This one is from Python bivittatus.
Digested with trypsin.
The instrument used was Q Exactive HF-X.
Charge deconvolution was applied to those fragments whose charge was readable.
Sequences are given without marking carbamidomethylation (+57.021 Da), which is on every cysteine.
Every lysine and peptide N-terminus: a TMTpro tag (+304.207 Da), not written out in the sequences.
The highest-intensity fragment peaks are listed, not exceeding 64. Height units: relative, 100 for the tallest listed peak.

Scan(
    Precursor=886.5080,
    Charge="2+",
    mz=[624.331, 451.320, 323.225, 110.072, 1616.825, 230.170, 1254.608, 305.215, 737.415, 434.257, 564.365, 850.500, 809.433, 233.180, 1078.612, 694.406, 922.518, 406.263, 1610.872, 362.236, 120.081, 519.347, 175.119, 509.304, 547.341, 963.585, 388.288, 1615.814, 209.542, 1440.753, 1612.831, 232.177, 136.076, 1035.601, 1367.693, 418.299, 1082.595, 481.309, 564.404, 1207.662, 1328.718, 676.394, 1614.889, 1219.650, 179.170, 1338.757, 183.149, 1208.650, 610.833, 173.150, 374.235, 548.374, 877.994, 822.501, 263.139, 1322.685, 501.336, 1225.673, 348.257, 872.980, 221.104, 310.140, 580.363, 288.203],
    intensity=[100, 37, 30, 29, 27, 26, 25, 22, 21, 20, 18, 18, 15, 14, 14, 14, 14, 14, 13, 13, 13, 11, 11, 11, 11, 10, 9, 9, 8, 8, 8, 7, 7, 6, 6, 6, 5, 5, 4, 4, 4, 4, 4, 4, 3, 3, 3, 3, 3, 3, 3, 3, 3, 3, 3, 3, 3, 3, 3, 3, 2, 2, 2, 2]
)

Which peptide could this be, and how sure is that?
ELW[+3.9949]LIDENK (0.90)

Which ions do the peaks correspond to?
451.32: y1, 694.41: y3, 809.43: y4, 922.52: y5, 1035.60: y6, 1225.67: y7, 1338.76: y8, 434.26: b1, 547.34: b2, 737.42: b3, 850.50: b4, 963.59: b5, 1078.61: b6, 1207.66: b7, 676.39: y3-H2O, 509.30: y6-H2O++, 1208.65: y7-NH3, 406.26: a1, 519.35: a2, 822.50: a4, 877.99: precursor-NH3++, 305.22: cleaved tag

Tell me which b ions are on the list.
b1, b2, b3, b4, b5, b6 and b7.

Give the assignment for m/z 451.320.
What appears at m/z 451.320 is y1, namely the last residue (K), charge 1+.

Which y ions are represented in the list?
y1, y3, y4, y5, y6, y7 and y8.

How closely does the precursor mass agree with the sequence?
The calculated value is m/z 886.5079, and the resulting error is +0.1 ppm.